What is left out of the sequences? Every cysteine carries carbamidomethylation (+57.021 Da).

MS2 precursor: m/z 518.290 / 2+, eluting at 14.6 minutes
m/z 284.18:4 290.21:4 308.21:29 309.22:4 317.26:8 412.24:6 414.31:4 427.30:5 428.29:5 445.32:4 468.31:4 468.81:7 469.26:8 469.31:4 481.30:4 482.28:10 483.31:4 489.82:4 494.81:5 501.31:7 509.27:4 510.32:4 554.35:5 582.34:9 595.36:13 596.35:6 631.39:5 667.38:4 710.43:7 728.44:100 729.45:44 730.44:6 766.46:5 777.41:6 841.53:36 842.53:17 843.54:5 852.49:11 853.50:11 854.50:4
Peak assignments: 317.26 -> y3 | 445.32 -> y4 | 631.39 -> y5 | 728.44 -> y6 | 841.53 -> y7 | 489.82 -> y8 2+ | 308.21 -> b3 | 427.30 -> y4-H2O | 428.29 -> y4-NH3 | 710.43 -> y6-H2O | 290.21 -> b3-H2O | 729.45 -> y6 13C | 842.53 -> y7 13C
Putative IDs:
- GHLPWQGLK (confidence 0.99)
Modifications: none
Elemental formula: C49H74N14O11
Explained intensity: 62%
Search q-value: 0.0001
From protein: Casein kinase I homolog 1 (YCK1, P23291)
Protein positions: 271-279
Precursor neutral mass: 1034.565 Da

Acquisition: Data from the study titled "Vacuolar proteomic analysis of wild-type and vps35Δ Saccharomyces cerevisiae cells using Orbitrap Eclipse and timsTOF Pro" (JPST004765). The specimen is from Saccharomyces cerevisiae. Experimental condition: strain: BY4741; material: isolated vacuoles; genotype: vps35 deletion; time: stationary phase. Protein digestion was performed with trypsin. Fragment m/z values are accurate only to about 0.5.